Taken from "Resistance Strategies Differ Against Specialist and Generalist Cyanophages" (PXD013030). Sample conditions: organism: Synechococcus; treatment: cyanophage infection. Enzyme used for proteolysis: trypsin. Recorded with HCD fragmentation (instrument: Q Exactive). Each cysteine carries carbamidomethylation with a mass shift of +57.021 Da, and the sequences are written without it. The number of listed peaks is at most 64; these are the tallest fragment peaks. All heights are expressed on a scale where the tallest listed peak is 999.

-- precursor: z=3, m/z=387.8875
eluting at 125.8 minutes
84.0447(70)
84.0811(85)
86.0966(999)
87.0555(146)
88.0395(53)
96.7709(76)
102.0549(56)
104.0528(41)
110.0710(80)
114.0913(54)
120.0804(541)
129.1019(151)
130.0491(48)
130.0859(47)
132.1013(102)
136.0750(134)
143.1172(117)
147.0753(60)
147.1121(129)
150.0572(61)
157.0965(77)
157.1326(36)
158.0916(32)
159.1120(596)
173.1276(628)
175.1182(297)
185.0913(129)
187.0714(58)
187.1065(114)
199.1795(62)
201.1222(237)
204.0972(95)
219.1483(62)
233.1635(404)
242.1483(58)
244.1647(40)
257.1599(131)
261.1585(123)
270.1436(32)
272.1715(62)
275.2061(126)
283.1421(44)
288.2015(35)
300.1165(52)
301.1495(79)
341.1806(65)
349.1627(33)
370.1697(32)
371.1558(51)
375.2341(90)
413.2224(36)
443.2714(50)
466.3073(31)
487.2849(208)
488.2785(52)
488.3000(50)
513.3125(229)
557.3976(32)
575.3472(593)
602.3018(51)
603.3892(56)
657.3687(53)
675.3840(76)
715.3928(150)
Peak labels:
y1	147.11
y2	275.21
y4	487.28
y6	715.39
y8(2+)	488.28
b2	187.11
y1-H2O	129.10
y1-NH3	130.09
a2	159.11
PN[Deamidated]K internal	341.18
immonium K-NH3	84.08
immonium L/I	86.10
immonium D	88.04
immonium F	120.08
Proposed sequence: SVFIIDPN[Deamidated]KK (0.65)
Precursor neutral mass: 1160.641 Da